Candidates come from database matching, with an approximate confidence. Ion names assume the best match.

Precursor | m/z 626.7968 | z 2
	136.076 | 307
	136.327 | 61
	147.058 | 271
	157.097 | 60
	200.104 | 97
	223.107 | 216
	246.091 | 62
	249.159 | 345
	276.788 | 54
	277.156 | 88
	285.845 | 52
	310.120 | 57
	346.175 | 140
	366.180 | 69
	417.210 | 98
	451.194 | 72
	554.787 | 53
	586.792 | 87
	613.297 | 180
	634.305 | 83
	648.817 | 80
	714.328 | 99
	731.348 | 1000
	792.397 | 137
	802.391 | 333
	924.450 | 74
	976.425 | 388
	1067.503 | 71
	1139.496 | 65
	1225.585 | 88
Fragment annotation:
634.305	y7+
731.348	y8+
366.180	y8++
802.391	y9+
976.425	y10+
1139.496	y11+
277.156	b2+
451.194	b3+
714.328	y8-NH3+
249.159	a2+
246.091	C[Propionamide]A internal
136.076	imm Y
First choice: IYC[Propionamide]APGNGGMAK
Conf.: toss-up, 40%

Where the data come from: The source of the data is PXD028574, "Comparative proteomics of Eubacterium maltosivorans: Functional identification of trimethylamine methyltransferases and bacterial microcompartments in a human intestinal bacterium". Organism of origin: Eubacterium maltosivorans. Recorded for this sample: material: cells; medium: basal medium with 2.5 g/L peptone and 2.5 g/L yeast extract; time: late exponential phase. Digest: trypsin. Instrument = Orbitrap Exploris 480; fragmentation = HCD.